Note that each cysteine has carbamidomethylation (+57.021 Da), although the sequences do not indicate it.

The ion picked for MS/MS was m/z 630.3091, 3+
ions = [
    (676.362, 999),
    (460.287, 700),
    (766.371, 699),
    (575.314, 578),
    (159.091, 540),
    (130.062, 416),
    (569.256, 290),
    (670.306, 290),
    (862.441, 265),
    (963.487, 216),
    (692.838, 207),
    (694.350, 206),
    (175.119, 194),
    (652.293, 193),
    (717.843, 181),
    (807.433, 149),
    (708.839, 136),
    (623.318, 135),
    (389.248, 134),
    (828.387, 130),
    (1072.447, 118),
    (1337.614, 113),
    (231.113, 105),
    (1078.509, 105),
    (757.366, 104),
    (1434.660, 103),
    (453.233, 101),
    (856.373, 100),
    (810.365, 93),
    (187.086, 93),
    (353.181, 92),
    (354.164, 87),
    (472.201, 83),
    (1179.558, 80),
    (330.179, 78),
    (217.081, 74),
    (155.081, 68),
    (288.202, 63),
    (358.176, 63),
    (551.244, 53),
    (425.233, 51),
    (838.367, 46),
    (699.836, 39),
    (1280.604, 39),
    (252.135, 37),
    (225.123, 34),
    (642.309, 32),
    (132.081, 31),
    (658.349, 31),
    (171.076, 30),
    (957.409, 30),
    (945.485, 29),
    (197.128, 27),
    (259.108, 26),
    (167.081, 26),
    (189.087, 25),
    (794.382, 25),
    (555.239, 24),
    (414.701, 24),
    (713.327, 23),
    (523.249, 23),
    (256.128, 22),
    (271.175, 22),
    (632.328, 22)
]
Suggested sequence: (pyro)-QFVPPGTTDTWTDATLR
Confidence: 99%
Next best: none in contention
Formula: C85H125N21O28 | Matched intensity: 69% | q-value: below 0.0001 | Protein match: Mannose-6-phosphate isomerase (SMACR_09165, A0A8S8ZWY9) | Position in protein: 169-185 | Precursor neutral mass: 1887.905 Da
Explained peaks:
* 175.119 = y1 +R
* 288.202 = y2 +L
* 389.248 = y3 +T
* 460.287 = y4 +A
* 575.314 = y5 +D
* 676.362 = y6 +T
* 862.441 = y7 +W
* 963.487 = y8 +T
* 1078.509 = y9 +D
* 1179.558 = y10 +T
* 1280.604 = y11 +T
* 1337.614 = y12 +G
* 1434.660 = y13 +P
* 717.843 = y13²⁺
* 766.371 = y14²⁺ +P
* 259.108 = b2 +(pyro)-QF
* 358.176 = b3 +V
* 271.175 = y2-NH3
* 658.349 = y6-H2O
* 945.485 = y8-H2O
* 708.839 = y13-H2O²⁺
* 757.366 = y14-H2O²⁺
* 794.382 = b8-NH3
* 231.113 = a2
* 330.179 = a3
* 155.081 = int PG
* 189.087 = int TD-CO
* 197.128 = int VP
* 217.081 = int TD
* 252.135 = int PPG
* 256.128 = int PGT
* 353.181 = int PPGT
* 472.201 = int PGTTD
* 569.256 = int PPGTTD
* 159.091 = imm. W

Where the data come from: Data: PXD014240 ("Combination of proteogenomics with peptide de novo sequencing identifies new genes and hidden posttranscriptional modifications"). Sample: Sordaria macrospora. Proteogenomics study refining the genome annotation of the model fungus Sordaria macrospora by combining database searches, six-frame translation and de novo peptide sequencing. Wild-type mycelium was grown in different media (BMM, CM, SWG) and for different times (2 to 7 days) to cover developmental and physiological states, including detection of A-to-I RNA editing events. Recorded for this sample: strain: R19027 (wild type); genotype: wild type; genome: PRJNA391581; material: mycelium; time: 7 days; medium: BMM liquid medium; method: trypsin digestion, pH 8. The protein sample was treated with trypsin for digestion.